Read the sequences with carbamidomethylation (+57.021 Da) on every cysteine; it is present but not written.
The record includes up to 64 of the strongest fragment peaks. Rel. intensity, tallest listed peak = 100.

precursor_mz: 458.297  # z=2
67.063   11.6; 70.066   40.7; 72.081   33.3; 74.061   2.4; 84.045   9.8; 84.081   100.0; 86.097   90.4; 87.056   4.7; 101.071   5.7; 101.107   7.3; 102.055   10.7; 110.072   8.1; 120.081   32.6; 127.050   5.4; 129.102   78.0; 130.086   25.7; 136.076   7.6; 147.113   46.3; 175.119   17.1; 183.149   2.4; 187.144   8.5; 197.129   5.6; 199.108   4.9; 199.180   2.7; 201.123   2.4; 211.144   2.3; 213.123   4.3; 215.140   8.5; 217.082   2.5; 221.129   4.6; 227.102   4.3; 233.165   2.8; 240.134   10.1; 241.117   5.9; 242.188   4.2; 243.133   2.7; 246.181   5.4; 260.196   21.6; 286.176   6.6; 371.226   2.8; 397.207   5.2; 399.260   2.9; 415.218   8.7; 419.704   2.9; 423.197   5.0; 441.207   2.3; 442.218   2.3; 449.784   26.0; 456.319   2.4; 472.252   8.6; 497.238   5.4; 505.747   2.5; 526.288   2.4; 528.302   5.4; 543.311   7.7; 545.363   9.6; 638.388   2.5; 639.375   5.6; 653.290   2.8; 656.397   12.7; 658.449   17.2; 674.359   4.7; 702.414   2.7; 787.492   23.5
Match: KEITAILK (confidence 99%)
Mods: none | Formula: C42H78N10O12 | Theoretical neutral mass: 914.5801 Da | Matched intensity: 66% | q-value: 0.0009 | Neutral mass: 914.579 Da
Fragment ions: K-NH3 immonium at 84.081 | L/I immonium at 86.097 | y1-H2O at 129.102 | y1 at 147.113 | precursor-NH3++ at 449.784 | y1-NH3 at 130.086 | y7 at 787.492 | y2 at 260.196 | y6 at 658.449 | b6 at 656.397 | E immonium at 102.055 | b2-H2O at 240.134 | E-H2O immonium at 84.045 | y5 at 545.363 | internal EITA at 415.218 | b5 at 543.311 | a1 at 101.107 | internal ITA at 286.176 | b2-NH3 at 241.117 | b6-NH3 at 639.375 | y2-H2O at 242.188 | internal ITAI at 399.260 | b3 at 371.226 | b6-H2O at 638.388 | T immonium at 74.061 | b5-NH3 at 526.288

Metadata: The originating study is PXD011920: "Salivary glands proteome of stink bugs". Conditions of this sample: material: salivary glands (mature females); extract: soluble protein, trypsin digest. Digestion enzyme: trypsin. Source instrument: Q Exactive Plus.